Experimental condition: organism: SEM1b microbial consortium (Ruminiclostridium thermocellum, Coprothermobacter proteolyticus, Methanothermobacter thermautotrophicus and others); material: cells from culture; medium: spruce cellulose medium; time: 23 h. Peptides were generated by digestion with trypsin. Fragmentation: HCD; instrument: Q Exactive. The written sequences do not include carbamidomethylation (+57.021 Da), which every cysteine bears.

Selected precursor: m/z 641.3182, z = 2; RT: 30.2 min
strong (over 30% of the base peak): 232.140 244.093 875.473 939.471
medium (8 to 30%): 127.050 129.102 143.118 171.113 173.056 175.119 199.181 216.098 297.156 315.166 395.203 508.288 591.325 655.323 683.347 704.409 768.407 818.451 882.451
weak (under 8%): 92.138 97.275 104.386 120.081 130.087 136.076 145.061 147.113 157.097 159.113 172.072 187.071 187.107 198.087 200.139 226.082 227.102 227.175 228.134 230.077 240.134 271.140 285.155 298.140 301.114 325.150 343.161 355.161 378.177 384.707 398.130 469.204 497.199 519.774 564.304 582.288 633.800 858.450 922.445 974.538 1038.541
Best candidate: GDAVGNIM[Oxidation]LYGR (confident)
PTMs: oxidation on M8
Calculated mass: 1280.6183 Da
Mass error: +2.7 ppm
Cleavages seen: 10 of 11
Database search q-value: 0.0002
Species: Acetivibrio thermocellus
Precursor neutral mass: 1280.622 Da
Explained peaks: internal VG-CO (129.102); imm Y (136.076); internal AV-CO (143.118); a2 (145.061); internal VG (157.097); internal AV (171.113); internal GN (172.072); b2 (173.056); y1 (175.119); internal DA (187.071); internal NI-CO (200.139); a3 (216.098); b3-H2O (226.082); internal NI (228.134); y2 (232.140); b3 (244.093); internal VGN (271.140); internal GNI (285.155); a4 (315.166); b4-H2O (325.150); b4 (343.161); y3-NH3 (378.177); y6(2+) (384.707); y3 (395.203); b6-NH3 (497.199); y4 (508.288); y9(2+) (519.774); y5-CH4SO (591.325); y5 (655.323); y6-CH4SO (704.409); y6 (768.407); y7-CH4SO (818.451); y8-CH4SO (875.473); y7 (882.451); y8-NH3 (922.445); y8 (939.471); y9-CH4SO (974.538); y9 (1038.541)